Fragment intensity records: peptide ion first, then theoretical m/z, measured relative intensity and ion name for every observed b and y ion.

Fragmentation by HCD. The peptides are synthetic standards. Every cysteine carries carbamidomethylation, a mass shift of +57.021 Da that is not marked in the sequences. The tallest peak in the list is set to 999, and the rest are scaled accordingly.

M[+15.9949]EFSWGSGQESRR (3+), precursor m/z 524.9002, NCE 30
(175.119 60) "y_1" | (209.630 20) "y_3^2" | (277.085 150) "b_2"
(366.691 30) "y_6^2" | (410.207 50) "y_7^2" | (418.252 20) "y_3"
(424.154 90) "b_3" | (438.718 420) "y_8^2" | (531.757 380) "y_9^2"
(575.273 879) "y_10^2" | (648.808 999) "y_11^2" | (713.329 260) "y_12^2"
(876.428 10) "y_8"

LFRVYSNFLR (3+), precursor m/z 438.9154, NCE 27
(175.119 90) "y_1" | (218.139 20) "y_3^2" | (261.160 20) "b_2"
(288.203 160) "y_2" | (340.200 10) "b_5^2" | (417.261 60) "b_3"
(435.271 230) "y_3" | (516.329 70) "b_4" | (527.793 280) "y_8^2"
(549.314 200) "y_4" | (601.327 999) "y_9^2" | (636.346 210) "y_5"
(679.393 80) "b_5" | (766.425 60) "b_6" | (799.410 40) "y_6"
(880.468 90) "b_7" | (898.478 10) "y_7" | (1027.536 10) "b_8"

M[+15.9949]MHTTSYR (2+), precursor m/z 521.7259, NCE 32
(175.119 130) "y_1" | (279.083 110) "b_2" | (338.182 30) "y_2"
(382.688 999) "y_6^2" | (416.142 160) "b_3" | (425.214 110) "y_3"
(448.208 180) "y_7^2" | (517.190 50) "b_4" | (526.262 380) "y_4"
(627.310 879) "y_5" | (705.269 20) "b_6" | (764.369 739) "y_6"
(895.409 110) "y_7"

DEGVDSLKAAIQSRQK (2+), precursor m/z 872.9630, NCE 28
(147.113 70) "y_1" | (245.077 140) "b_2" | (302.098 250) "b_3"
(401.167 140) "b_4" | (431.272 80) "y_3" | (515.312 80) "y_9^2"
(516.194 140) "b_5" | (518.305 170) "y_4" | (571.854 70) "y_10^2"
(603.226 140) "b_6" | (615.370 669) "y_11^2" | (646.363 320) "y_5"
(672.883 260) "y_12^2" | (716.310 130) "b_7" | (722.418 80) "y_13^2"
(735.881 120) "b_14^2" | (750.928 659) "y_14^2" | (759.447 290) "y_6"
(799.910 270) "b_15^2" | (815.450 999) "y_15^2" | (830.484 480) "y_7"
(844.405 60) "b_8" | (901.521 889) "y_8" | (915.442 240) "b_9"
(986.479 130) "b_10" | (1029.616 470) "y_9" | (1099.563 90) "b_11"
(1142.700 100) "y_10" | (1227.622 50) "b_12" | (1229.732 120) "y_11"
(1344.759 110) "y_12"

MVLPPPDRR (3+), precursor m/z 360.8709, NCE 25
(166.114 20) "y_2^2" | (175.119 90) "y_1" | (231.116 220) "b_2"
(272.154 30) "y_4^2" | (320.680 300) "y_5^2" | (331.220 110) "y_2"
(344.200 20) "b_3" | (369.206 999) "y_6^2" | (425.748 659) "y_7^2"
(475.283 200) "y_8^2" | (543.300 50) "y_4" | (640.353 140) "y_5"
(737.405 30) "y_6"

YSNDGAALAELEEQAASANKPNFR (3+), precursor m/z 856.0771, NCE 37
(175.119 130) "y_1" | (251.103 180) "b_2" | (322.187 70) "y_2"
(365.146 20) "b_3" | (436.230 50) "y_3" | (467.249 40) "y_8^2"
(480.173 70) "b_4" | (502.767 30) "y_9^2" | (533.283 999) "y_4"
(537.194 10) "b_5" | (538.286 50) "y_10^2" | (602.315 50) "y_11^2"
(608.231 20) "b_6" | (661.378 180) "y_5" | (666.836 50) "y_12^2"
(679.268 20) "b_7" | (731.358 60) "y_13^2" | (775.421 210) "y_6"
(787.900 70) "y_14^2" | (792.352 10) "b_8" | (846.458 220) "y_7"
(852.421 40) "y_15^2" | (887.940 80) "y_16^2" | (933.490 460) "y_8"
(944.482 50) "y_17^2" | (980.000 30) "y_18^2" | (1004.527 549) "y_9"
(1015.519 10) "y_19^2" | (1075.564 480) "y_10" | (1101.543 10) "y_21^2"
(1203.623 260) "y_11" | (1332.666 210) "y_12" | (1461.708 180) "y_13"
(1574.792 90) "y_14" | (1703.835 60) "y_15" | (1774.872 60) "y_16"
(1887.956 10) "y_17"

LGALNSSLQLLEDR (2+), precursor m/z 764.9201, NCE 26
(171.113 150) "b_2" | (175.119 110) "y_1" | (242.150 669) "b_3"
(290.146 200) "y_2" | (355.234 180) "b_4" | (419.188 410) "y_3"
(469.277 150) "b_5" | (532.273 390) "y_4" | (556.309 80) "b_6"
(587.807 60) "y_10^2" | (643.341 60) "b_7" | (644.349 160) "y_11^2"
(645.357 340) "y_5" | (679.867 80) "y_12^2" | (708.378 60) "y_13^2"
(773.415 420) "y_6" | (884.484 80) "b_9" | (886.499 320) "y_7"
(973.531 549) "y_8" | (997.568 100) "b_10" | (1060.563 719) "y_9"
(1110.652 60) "b_11" | (1174.606 999) "y_10" | (1239.694 30) "b_12"
(1287.690 110) "y_11" | (1354.721 20) "b_13" | (1358.727 20) "y_12"
(1415.749 40) "y_13"

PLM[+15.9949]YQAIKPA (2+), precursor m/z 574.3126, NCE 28
(187.108 999) "y_2" | (211.144 120) "b_2" | (315.203 240) "y_3"
(358.180 160) "b_3" | (428.287 20) "y_4" | (499.324 40) "y_5"
(521.243 70) "b_4" | (529.789 70) "b_9^2" | (627.382 50) "y_6"
(649.301 110) "b_5" | (720.339 290) "b_6" | (790.446 110) "y_7"
(833.423 410) "b_7" | (937.481 120) "y_8" | (961.518 190) "b_8"
(1050.565 40) "y_9"

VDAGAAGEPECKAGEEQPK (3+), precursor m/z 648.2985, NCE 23
(215.103 330) "b_2" | (244.166 30) "y_2" | (286.140 130) "b_3"
(343.161 50) "b_4" | (414.198 120) "b_5" | (443.735 10) "y_8^2"
(485.235 100) "b_6" | (501.267 20) "y_4" | (523.750 30) "y_9^2"
(628.782 10) "b_13^2" | (636.798 380) "y_11^2" | (671.299 40) "b_8"
(687.331 30) "y_6" | (701.319 70) "y_12^2" | (729.830 849) "y_13^2"
(758.368 30) "y_7" | (765.349 999) "y_14^2" | (800.867 320) "y_15^2"
(829.378 669) "y_16^2" | (864.896 899) "y_17^2" | (922.410 400) "y_18^2"
(1272.589 30) "y_11"

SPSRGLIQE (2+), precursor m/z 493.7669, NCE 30
(148.060 210) "y_1" | (185.092 60) "b_2" | (276.119 210) "y_2"
(299.669 140) "b_6^2" | (356.211 160) "b_7^2" | (389.203 20) "y_3"
(420.240 110) "b_8^2" | (428.225 50) "b_4" | (450.251 70) "y_8^2"
(485.247 90) "b_5" | (598.331 549) "b_6" | (711.415 999) "b_7"
(802.442 80) "y_7" | (839.473 260) "b_8"

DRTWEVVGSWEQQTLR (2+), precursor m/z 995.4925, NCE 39
(175.119 999) "y_1" | (272.135 230) "b_2" | (288.203 150) "y_2"
(389.251 100) "y_3" | (559.262 90) "b_4" | (645.368 380) "y_5"
(688.305 470) "b_5" | (787.373 150) "b_6" | (886.442 190) "b_7"
(937.979 360) "y_15^2" | (943.463 200) "b_8" | (1030.495 120) "b_9"
(1047.522 180) "y_8" | (1104.543 619) "y_9" | (1203.612 549) "y_10"
(1302.680 340) "y_11" | (1345.617 190) "b_11" | (1431.723 220) "y_12"
(1473.676 80) "b_12" | (1617.802 140) "y_13" | (1718.850 140) "y_14"

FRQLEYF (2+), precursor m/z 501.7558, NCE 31
(166.086 599) "y_1" | (304.177 50) "b_2" | (329.150 300) "y_2"
(337.685 40) "b_5^2" | (432.235 70) "b_3" | (545.319 170) "b_4"
(674.362 999) "b_5" | (837.425 370) "b_6"

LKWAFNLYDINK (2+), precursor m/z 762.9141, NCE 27
(147.113 90) "y_1" | (242.186 619) "b_2" | (261.156 250) "y_2"
(374.240 180) "y_3" | (428.266 290) "b_3" | (489.267 170) "y_4"
(499.303 130) "b_4" | (576.298 20) "b_9^2" | (642.325 80) "y_10^2"
(646.371 90) "b_5" | (652.330 180) "y_5" | (706.372 370) "y_11^2"
(760.414 40) "b_6" | (765.414 110) "y_6" | (873.498 60) "b_7"
(879.457 230) "y_7" | (1026.526 390) "y_8" | (1036.562 40) "b_8"
(1097.563 470) "y_9" | (1151.588 120) "b_9" | (1264.672 70) "b_10"
(1283.642 999) "y_10" | (1378.715 40) "b_11"